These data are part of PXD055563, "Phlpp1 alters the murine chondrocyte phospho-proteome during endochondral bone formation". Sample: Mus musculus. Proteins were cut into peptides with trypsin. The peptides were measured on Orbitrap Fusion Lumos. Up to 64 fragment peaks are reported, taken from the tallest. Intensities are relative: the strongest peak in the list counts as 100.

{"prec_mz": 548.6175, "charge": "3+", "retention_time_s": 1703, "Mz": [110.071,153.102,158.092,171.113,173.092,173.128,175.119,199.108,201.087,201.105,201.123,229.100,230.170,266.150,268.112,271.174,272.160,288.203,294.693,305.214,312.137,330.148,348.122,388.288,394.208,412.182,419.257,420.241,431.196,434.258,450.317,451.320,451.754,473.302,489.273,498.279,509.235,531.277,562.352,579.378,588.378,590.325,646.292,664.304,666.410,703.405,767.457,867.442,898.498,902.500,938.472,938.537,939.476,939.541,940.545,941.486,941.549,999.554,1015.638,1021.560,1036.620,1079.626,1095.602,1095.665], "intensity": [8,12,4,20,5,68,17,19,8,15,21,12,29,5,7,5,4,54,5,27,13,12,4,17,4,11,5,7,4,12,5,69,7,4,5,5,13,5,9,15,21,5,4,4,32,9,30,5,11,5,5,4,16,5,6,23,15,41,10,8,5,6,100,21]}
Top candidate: TVAEM(ox)PPAQDHK(tmtpro)
Match confidence: 75%
Competing matches: TVAEMP(ox)PAQDHK(tmtpro) (confidence 20%)
The site of the modification is ambiguous.
Ion assignments, taking the likeliest candidate:
110.071 → Imm-H
173.128 → a2
201.123 → b2
266.150 → int. PPA
272.160 → b3
294.693 → y2++
305.214 → whole tag
348.122 → int. AEM(ox)
394.208 → int. PPAQ
412.182 → int. PAQD
451.320 → y1
451.754 → y5++
509.235 → int. PPAQD
588.378 → y2
646.292 → int. PPAQDH
703.405 → y3
902.500 → y5
999.554 → y6